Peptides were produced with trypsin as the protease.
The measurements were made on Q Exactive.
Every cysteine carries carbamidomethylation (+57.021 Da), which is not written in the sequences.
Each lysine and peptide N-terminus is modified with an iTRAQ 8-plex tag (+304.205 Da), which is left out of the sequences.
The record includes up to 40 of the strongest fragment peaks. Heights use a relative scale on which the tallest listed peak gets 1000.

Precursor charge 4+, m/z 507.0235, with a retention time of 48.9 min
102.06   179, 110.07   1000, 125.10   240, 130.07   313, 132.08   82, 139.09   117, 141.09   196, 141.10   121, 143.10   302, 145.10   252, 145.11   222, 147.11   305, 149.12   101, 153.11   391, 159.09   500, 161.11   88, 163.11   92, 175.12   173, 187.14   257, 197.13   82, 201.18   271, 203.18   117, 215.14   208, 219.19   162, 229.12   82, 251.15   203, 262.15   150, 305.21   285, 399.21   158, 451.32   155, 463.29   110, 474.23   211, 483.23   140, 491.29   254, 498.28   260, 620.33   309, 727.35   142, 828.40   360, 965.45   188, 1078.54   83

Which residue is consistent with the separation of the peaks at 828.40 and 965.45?
The gap equals 137.05 and corresponds to histidine (H), which has a residue mass of 137.06.

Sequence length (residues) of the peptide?
14 residues.

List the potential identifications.
WELTILHTNDVHSR (0.99)

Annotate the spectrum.
175.12 is y1 | 262.15 is y2 | 399.21 is y3 | 498.28 is y4 | 727.35 is y6 | 828.40 is y7 | 965.45 is y8 | 483.23 is y8++ | 1078.54 is y9 | 620.33 is b2 | 474.23 is y8-H2O++ | 187.14 is LT-CO internal | 197.13 is LT-H2O internal | 215.14 is LT internal | 251.15 is LH internal | 102.06 is Imm-E | 110.07 is Imm-H | 159.09 is Imm-W

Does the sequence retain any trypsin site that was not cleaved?
There are none.

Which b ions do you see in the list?
b2.